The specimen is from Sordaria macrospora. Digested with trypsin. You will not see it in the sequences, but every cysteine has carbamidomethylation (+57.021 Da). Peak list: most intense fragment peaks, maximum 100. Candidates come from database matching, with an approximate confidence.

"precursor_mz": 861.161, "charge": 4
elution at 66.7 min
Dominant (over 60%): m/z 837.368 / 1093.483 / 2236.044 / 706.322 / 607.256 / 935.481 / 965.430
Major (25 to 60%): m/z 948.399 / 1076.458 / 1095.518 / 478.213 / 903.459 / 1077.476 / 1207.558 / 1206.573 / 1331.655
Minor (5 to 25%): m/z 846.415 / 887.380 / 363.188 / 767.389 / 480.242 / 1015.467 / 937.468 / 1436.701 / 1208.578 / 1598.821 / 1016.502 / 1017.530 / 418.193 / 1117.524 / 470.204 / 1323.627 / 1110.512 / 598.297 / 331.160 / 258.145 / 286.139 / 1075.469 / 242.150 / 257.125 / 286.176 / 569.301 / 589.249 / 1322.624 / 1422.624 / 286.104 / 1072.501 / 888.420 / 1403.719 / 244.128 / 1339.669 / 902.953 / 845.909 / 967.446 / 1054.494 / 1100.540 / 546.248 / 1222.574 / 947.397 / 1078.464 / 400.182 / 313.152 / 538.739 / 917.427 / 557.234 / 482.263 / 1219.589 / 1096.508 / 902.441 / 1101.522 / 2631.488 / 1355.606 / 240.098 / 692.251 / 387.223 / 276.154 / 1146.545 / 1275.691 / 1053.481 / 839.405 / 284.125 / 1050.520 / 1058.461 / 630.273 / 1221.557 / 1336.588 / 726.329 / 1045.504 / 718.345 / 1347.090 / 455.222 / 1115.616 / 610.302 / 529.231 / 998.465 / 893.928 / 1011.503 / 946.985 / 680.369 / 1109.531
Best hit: DKSTNKDQSITIASGSGLSESEIQQMVEDSEK (high)
Calculated mass: 3440.6101 Da
Share of listed intensity explained: 53%
Backbone bonds with an ion: 19 of 31
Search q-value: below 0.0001
Source protein: Iron-sulfur cluster biogenesis chaperone, mitochondrial (SMACR_03781, A0A8S8ZHR6)
Taxon: Sordaria macrospora
Neutral mass: 3440.615 Da
Order taken from the database: T4-N5, K6-Q8, I10-I12, A13-G17, S19-E20, S21-E22, E31-K32
What each peak is: 242.150 int. IQ, 244.128 b2, 257.125 int. QQ, 258.145 y2-H2O, 276.154 y2, 286.176 int. TIA, 313.152 b3-H2O, 331.160 b3, 363.188 y3, 478.213 y4, 529.231 b5-NH3, 538.739 y9-NH3^2+, 546.248 b5, 589.249 y5-H2O, 607.256 y5, 706.322 y6, 837.368 y7, 845.909 b17^2+, 893.928 b18-NH3^2+, 902.441 b18^2+, 917.427 b8, 937.468 b19-NH3^2+, 947.397 y8-H2O, 948.399 y8-NH3, 965.430 y8, 1045.504 b21-NH3^2+, 1075.469 y9-H2O, 1076.458 y9-NH3, 1093.483 y9, 1100.540 b10-NH3, 1109.531 y31^3+, 1206.573 y10, 1219.589 y23^2+, 1331.655 b12, 1422.624 y12, 2236.044 b22